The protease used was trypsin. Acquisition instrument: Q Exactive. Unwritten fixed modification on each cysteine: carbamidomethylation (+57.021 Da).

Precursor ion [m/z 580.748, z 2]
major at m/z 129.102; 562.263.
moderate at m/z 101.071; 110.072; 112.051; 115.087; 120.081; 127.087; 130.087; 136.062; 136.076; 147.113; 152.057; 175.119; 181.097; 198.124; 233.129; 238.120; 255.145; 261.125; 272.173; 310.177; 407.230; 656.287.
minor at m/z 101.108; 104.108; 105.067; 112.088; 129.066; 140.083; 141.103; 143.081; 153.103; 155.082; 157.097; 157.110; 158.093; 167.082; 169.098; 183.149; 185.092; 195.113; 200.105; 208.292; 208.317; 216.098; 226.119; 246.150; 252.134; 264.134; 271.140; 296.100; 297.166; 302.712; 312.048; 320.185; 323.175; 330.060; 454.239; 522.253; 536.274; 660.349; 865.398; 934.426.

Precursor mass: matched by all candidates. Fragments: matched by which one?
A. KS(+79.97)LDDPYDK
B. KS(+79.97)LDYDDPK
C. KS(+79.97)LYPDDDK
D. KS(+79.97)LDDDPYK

Choice D, KS(+79.97)LDDDPYK.

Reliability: 99%
Peaks accounted for: 101.108 is a1, 129.102 is y1-H2O, 130.087 is y1-NH3, 136.076 is imm. Y, 147.113 is y1, 198.124 is b2-H3PO4, 296.100 is b2, 310.177 is y2, 407.230 is y3, 522.253 is y4, 656.287 is b6-H3PO4, 865.398 is y7, 934.426 is y8-H3PO4